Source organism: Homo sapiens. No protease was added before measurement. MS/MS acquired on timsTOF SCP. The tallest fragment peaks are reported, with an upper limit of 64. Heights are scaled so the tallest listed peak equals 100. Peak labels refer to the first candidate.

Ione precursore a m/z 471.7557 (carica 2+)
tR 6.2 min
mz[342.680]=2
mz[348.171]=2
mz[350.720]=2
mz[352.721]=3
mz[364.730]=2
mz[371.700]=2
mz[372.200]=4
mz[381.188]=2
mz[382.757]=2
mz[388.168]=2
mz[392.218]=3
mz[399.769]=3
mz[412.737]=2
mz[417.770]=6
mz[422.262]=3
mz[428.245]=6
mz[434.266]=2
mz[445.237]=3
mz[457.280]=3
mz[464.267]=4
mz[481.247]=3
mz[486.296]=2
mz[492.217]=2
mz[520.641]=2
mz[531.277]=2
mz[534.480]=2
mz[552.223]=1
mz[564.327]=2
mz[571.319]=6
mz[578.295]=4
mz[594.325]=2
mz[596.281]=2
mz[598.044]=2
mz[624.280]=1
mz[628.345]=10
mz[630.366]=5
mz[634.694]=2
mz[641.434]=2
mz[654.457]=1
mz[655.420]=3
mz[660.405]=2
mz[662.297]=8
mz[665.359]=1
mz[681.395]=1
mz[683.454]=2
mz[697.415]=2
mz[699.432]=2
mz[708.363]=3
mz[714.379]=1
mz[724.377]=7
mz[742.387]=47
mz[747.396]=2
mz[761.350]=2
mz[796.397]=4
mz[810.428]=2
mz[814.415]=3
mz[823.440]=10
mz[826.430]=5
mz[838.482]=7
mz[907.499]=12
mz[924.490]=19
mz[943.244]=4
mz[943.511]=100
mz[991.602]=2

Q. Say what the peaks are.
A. y4 = 434.27, y5 = 571.32, y6 = 628.35, y7 = 742.39, y7^2+ = 371.70, y8^2+ = 428.25, b4 = 372.20, b6 = 596.28, b8 = 796.40, y7-H2O = 724.38, b5-NH3 = 492.22

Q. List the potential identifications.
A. SLNGHSLSK (0.99)